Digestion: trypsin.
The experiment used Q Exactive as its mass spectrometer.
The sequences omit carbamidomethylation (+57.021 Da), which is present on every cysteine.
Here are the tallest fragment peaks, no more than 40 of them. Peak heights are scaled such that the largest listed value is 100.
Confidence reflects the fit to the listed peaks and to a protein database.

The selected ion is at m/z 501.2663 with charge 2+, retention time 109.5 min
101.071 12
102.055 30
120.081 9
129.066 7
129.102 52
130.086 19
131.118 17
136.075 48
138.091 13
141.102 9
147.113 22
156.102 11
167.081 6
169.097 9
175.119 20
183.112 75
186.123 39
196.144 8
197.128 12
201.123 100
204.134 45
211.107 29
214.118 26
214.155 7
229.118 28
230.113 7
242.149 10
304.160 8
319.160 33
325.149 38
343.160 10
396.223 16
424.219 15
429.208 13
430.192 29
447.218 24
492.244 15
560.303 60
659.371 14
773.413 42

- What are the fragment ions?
  201.123 = a2 | 560.303 = y5 | 129.102 = y1-H2O | 204.134 = y2 | 773.413 = y7 | 186.123 = y2-H2O | 325.149 = b3-H2O | 319.160 = y3 | 102.055 = a1 | 211.107 = b2-H2O | 430.192 = y4-NH3 | 229.118 = b2 | 214.118 = int(VN) | 447.218 = y4 | 147.113 = y1 | 130.086 = y1-NH3 | 424.219 = b4-H2O | 659.371 = y6 | 429.208 = y4-H2O | 101.071 = imm(Q) | 343.160 = b3 | 242.149 = int(LQ) | 214.155 = int(LQ-CO)

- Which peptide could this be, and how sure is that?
  * EVNVLQDGK (near certain)